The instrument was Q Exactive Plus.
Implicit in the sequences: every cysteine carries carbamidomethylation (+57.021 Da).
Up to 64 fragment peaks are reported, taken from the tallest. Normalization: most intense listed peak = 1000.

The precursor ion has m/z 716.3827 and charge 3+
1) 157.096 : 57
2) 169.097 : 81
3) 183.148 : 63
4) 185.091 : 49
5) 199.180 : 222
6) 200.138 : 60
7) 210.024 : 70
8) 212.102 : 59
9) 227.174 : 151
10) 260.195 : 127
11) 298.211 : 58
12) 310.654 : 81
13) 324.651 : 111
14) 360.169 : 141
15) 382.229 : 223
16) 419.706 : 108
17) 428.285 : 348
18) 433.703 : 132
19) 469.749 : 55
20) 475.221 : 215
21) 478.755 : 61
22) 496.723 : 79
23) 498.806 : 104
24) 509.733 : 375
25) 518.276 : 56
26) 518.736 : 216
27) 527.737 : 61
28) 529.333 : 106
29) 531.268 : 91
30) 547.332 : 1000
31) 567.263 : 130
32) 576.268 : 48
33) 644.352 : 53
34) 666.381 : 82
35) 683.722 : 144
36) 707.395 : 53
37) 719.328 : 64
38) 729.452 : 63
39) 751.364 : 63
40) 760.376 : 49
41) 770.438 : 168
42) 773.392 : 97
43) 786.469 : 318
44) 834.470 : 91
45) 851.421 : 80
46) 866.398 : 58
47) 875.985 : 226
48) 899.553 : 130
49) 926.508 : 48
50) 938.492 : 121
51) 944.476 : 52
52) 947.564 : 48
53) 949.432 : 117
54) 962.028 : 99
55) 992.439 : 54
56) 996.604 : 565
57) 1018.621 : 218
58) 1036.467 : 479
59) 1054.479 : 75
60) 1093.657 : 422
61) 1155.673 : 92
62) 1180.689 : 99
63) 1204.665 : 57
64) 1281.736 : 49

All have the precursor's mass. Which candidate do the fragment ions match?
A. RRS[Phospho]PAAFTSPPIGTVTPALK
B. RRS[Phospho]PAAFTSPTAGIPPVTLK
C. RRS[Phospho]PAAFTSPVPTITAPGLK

Choose A, RRS[Phospho]PAAFTSPPIGTVTPALK.

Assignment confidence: confident
Assigned peaks:
- 157.10: internal SP-CO
- 169.10: internal PA
- 185.09: internal SP
- 260.20: y2
- 324.65: b5++
- 360.17: b6++
- 382.23: b3-H3PO4
- 428.29: y4
- 433.70: b7++
- 475.22: b8-H2O++
- 478.76: b9-H3PO4++
- 498.81: y10++
- 518.74: b9-H2O++
- 529.33: y5
- 547.33: y11++
- 567.26: b10-H2O++
- 576.27: b10++
- 683.72: precursor-H3PO4+++
- 719.33: b6
- 729.45: y7
- 751.36: b14-H2O++
- 760.38: b14++
- 786.47: y8
- 834.47: y17++
- 851.42: b16-H2O++
- 866.40: b7
- 899.55: y9
- 944.48: b18++
- 949.43: b8-H2O
- 996.60: y10
- 1036.47: b9-H2O
- 1054.48: b9
- 1093.66: y11
- 1180.69: y12
- 1281.74: y13